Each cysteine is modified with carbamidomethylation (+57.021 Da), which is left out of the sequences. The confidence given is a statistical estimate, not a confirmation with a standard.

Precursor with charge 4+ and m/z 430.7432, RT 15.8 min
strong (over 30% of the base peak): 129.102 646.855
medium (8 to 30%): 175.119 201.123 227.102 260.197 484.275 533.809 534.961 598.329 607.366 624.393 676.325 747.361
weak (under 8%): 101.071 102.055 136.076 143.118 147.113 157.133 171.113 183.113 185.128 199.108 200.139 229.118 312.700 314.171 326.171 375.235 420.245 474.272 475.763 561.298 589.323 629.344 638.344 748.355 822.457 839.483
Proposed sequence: VEAKPEVQSQPPRVR (almost certain)
Mass error: +0.5 ppm
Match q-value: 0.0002
Protein match: Ras GTPase-activating protein-binding protein 2 (G3BP2, Q9UN86)
Taxon: Homo sapiens
Fragment matches: 101.071 (imm. Q); 102.055 (imm. E); 175.119 (y1); 199.108 (internal-PE-28); 200.139 (internal-AK); 201.123 (a2); 227.102 (internal-PE); 229.118 (b2); 312.700 (y5^2); 326.171 (internal-PEV); 420.245 (y7^2); 474.272 (y12^3); 475.763 (y8-17^2); 484.275 (y8^2); 533.809 (y9^2); 589.323 (y10-18^2); 598.329 (y10^2); 607.366 (y5-17); 624.393 (y5); 638.344 (y11-17^2); 646.855 (y11^2); 822.457 (y7-17); 839.483 (y7)

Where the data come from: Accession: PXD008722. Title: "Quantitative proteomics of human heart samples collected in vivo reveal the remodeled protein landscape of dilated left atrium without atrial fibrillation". Biological source: Homo sapiens. Proteolysis: trypsin. Mass spectrometer: Q Exactive. Fragmentation method: HCD.